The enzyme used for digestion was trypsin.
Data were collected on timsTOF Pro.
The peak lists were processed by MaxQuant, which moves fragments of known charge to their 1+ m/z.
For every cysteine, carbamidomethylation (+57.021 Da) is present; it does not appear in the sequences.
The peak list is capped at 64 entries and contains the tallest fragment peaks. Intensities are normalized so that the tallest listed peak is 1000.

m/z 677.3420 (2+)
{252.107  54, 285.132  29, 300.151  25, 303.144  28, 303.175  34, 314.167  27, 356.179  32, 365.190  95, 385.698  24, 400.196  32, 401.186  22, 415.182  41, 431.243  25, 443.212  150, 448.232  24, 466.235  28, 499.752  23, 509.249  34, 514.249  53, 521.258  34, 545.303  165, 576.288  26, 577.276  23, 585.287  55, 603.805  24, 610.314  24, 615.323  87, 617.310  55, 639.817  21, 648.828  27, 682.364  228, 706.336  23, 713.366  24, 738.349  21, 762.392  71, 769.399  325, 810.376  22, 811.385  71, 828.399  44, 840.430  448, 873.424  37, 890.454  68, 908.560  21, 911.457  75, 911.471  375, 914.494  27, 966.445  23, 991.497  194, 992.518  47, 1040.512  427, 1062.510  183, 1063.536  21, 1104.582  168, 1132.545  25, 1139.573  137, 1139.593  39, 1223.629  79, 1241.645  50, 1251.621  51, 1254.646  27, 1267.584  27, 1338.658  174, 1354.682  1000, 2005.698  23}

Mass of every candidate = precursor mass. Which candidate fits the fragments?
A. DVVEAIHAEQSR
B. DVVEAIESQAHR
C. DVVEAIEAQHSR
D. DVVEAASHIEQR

The answer is DVVEAASHIEQR, option D. Ion types: b and y; matched: 7 for A, 7 for B, 7 for C and 12 for D.

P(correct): 0.99
Peak annotations:
303.175,y2
314.167,b3
443.212,b4
514.249,b5
545.303,y4
585.287,b6
682.364,y5
769.399,y6
840.430,y7
911.471,y8
1040.512,y9
1139.573,y10